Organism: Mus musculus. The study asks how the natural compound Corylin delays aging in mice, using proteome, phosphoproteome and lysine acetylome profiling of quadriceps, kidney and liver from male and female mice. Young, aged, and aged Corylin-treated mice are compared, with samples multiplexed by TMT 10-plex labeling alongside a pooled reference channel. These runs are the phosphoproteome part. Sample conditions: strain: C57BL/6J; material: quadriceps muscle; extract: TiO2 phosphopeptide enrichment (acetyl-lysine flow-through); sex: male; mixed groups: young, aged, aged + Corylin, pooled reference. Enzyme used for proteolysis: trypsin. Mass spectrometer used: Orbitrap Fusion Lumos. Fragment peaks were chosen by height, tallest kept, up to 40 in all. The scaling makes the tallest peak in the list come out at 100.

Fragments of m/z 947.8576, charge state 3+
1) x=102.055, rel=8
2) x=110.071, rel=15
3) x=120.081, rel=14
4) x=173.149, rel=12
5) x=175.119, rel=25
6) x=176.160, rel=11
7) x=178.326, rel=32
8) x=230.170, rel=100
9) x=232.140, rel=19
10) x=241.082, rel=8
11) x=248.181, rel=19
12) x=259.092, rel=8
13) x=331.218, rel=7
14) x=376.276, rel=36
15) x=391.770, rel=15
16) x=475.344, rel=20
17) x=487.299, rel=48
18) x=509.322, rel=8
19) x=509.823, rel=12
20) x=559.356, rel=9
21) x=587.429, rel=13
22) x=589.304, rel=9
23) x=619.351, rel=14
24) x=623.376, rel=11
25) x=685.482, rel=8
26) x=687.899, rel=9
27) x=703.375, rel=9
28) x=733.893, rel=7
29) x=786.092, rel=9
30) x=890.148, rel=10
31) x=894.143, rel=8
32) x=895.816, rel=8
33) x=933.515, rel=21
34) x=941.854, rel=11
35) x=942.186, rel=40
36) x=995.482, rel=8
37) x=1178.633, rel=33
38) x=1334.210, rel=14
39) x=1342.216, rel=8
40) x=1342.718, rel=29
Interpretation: [+229.1629]-K[+229.1629]LSETVEETEGNSFK[+229.1629]LEGR as its M+1 isotope [85%]
Formula: C115[13C]12H209N28[15N]3O41
Monoisotopic mass: 2839.5536 Da
Matched intensity: 39%
Bond coverage: 6 of 18
Taxon: Mus musculus
Neutral mass: 2840.551 Da (M+1 peak)
What each peak is:
1) x=102.055, rel=8, id=immonium E
2) x=110.071, rel=15, id=unassigned
3) x=120.081, rel=14, id=immonium F
4) x=173.149, rel=12, id=unassigned
5) x=175.119, rel=25, id=y1
6) x=176.160, rel=11, id=unassigned
7) x=178.326, rel=32, id=unassigned
8) x=230.170, rel=100, id=whole tag
9) x=232.140, rel=19, id=y2
10) x=241.082, rel=8, id=unassigned
11) x=248.181, rel=19, id=unassigned
12) x=259.092, rel=8, id=unassigned
13) x=331.218, rel=7, id=unassigned
14) x=376.276, rel=36, id=unassigned
15) x=391.770, rel=15, id=unassigned
16) x=475.344, rel=20, id=unassigned
17) x=487.299, rel=48, id=unassigned
18) x=509.322, rel=8, id=b5(2+)
19) x=509.823, rel=12, id=b5(2+) iso1
20) x=559.356, rel=9, id=unassigned
21) x=587.429, rel=13, id=b1
22) x=589.304, rel=9, id=unassigned
23) x=619.351, rel=14, id=unassigned
24) x=623.376, rel=11, id=b7(2+)
25) x=685.482, rel=8, id=unassigned
26) x=687.899, rel=9, id=b8(2+)
27) x=703.375, rel=9, id=unassigned
28) x=733.893, rel=7, id=y11(2+)
29) x=786.092, rel=9, id=unassigned
30) x=890.148, rel=10, id=unassigned
31) x=894.143, rel=8, id=unassigned
32) x=895.816, rel=8, id=unassigned
33) x=933.515, rel=21, id=unassigned
34) x=941.854, rel=11, id=parent-17(3+)
35) x=942.186, rel=40, id=parent-17(3+) iso1
36) x=995.482, rel=8, id=unassigned
37) x=1178.633, rel=33, id=unassigned
38) x=1334.210, rel=14, id=unassigned
39) x=1342.216, rel=8, id=unassigned
40) x=1342.718, rel=29, id=unassigned